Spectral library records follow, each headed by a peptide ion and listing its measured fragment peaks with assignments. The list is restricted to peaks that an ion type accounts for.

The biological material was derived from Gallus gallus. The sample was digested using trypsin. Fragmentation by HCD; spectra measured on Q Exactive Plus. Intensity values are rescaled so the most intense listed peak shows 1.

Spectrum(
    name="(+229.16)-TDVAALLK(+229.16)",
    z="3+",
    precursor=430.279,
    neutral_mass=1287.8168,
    peak_list={157.134: (0.055, "internal AL-CO"), 185.129: (0.023, "internal AL"), 230.170: (0.237, "intact tag"), 245.184: (0.030, "y2 2+"), 331.218: (0.025, "b1"), 359.251: (0.023, "y1-NH3"), 376.275: (1.000, "y1"), 446.245: (0.406, "b2"), 471.350: (0.030, "y2-H2O"), 489.359: (0.771, "y2"), 517.317: (0.044, "a3"), 545.312: (0.382, "b3"), 588.354: (0.052, "a4"), 602.442: (0.167, "y3"), 616.350: (0.671, "b4"), 659.389: (0.086, "a5"), 673.479: (0.052, "y4"), 687.386: (0.580, "b5"), 800.471: (0.080, "b6")}
)
Reliability: secure

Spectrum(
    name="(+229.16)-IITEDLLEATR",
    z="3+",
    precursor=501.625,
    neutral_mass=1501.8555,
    peak_list={102.055: (0.158, "Imm-E"), 112.087: (0.044, "Imm-R-NH3"), 158.092: (0.082, "y1-NH3"), 173.092: (0.040, "internal AT"), 175.119: (0.306, "y1"), 215.139: (0.035, "internal IT"), 227.066: (0.038, "internal ED-H2O"), 230.170: (0.331, "intact tag"), 231.097: (0.028, "internal TE"), 243.133: (0.066, "internal LE"), 245.076: (0.037, "internal ED"), 259.140: (0.088, "y2-NH3"), 276.166: (0.067, "y2"), 315.259: (0.117, "a1"), 330.177: (0.034, "y3-NH3"), 343.253: (0.279, "b1"), 346.124: (0.043, "internal TED"), 347.203: (0.366, "y3"), 456.337: (0.289, "b2"), 458.235: (0.082, "y4-H2O"), 476.246: (0.731, "y4"), 539.374: (0.103, "b3-H2O"), 557.387: (0.154, "b3"), 589.329: (0.413, "y5"), 686.427: (0.156, "b4"), 702.411: (0.081, "y6"), 801.455: (1.000, "b5"), 817.437: (0.071, "y7"), 914.542: (0.181, "b6")}
)
Reliability: secure